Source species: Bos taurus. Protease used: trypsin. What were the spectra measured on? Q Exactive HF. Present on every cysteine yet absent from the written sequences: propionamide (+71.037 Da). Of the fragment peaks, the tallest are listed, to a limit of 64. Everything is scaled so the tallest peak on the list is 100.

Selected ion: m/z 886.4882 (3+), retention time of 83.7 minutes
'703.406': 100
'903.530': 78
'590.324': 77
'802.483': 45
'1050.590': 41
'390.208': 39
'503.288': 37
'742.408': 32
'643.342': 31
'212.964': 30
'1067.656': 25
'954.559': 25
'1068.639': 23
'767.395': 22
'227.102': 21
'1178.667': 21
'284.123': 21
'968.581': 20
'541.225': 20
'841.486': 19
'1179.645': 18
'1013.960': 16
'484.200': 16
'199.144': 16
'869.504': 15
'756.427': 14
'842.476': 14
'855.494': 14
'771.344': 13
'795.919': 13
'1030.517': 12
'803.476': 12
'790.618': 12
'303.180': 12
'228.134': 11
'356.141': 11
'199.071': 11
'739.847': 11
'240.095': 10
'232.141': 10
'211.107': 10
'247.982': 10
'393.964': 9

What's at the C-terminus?
That is arginine (R).

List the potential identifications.
VVFGPELVLLGPEEQFTVLSLSAGR
Probability: 99%

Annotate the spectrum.
y2 232.141
y3 303.180
y4 390.208
y5 503.288
y6 590.324
y7 703.406
y8 802.483
y9 903.530
y10 1050.590
y11 1178.667
y14^2 767.395
y15^2 795.919
b2 199.144
b7 742.408
b8 841.486
b9 954.559
b10 1067.656
internal-PE 227.102
internal-GPE 284.123
internal-PEEQ 484.200

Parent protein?
Major vault protein (MVP, Q3SYU9), residues 480 to 504.